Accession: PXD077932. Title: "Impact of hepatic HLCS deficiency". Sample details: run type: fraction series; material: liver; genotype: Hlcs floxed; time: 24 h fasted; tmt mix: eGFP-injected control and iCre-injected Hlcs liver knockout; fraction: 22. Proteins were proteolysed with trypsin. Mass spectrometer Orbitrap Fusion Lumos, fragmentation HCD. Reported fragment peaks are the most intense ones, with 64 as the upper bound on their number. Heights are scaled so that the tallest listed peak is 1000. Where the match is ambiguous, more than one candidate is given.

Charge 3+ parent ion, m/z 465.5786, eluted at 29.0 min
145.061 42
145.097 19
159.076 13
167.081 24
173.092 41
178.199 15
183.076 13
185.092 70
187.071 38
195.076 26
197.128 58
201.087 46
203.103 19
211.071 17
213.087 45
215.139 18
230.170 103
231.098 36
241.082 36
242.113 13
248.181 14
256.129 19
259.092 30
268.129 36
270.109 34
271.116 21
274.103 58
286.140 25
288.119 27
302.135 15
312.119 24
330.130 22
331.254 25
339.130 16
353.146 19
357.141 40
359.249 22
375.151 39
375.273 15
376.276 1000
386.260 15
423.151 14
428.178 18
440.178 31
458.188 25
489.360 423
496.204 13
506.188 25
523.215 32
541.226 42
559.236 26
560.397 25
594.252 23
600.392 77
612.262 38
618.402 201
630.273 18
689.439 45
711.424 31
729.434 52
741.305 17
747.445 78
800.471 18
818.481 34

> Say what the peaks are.
y1 = 376.276; y2 = 489.360; y3 = 618.402; whole tag = 230.170; y4 = 747.445; y3-H2O = 600.392; TT-H2O internal = 185.092; b3 = 274.103; y4-H2O = 729.434; AE internal = 201.087; ET-H2O internal = 213.087; b2 = 145.061; TA internal = 173.092; b4-H2O = 357.141; b4 = 375.151; GE internal = 187.071; EE-H2O internal = 241.082; ET internal = 231.098; y5 = 818.481; GET-H2O internal = 270.109; EE internal = 259.092; GET internal = 288.119; b6-H2O = 559.236; b5-H2O = 458.188; AEE-H2O internal = 312.119; y1-NH3 = 359.249; AEE internal = 330.130; TT internal = 203.103; TA-CO internal = 145.097; y5-H2O = 800.471; b7-H2O = 630.273; TAE internal = 302.135; AE-H2O internal = 183.076; GE-CO internal = 159.076

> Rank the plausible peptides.
SGETTTAEEIK[TMT6plex] - 0.99

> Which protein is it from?
Medium-chain acyl-CoA ligase ACSF2, mitochondrial (Acsf2, Q8VCW8), residues 560 to 570.

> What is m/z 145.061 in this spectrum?
The peak at m/z 145.061 is assigned to b2, which represents the first 2 residues (SG), charge 1+.

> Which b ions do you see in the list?
b2, b3 and b4.

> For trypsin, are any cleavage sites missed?
Missed cleavages: none.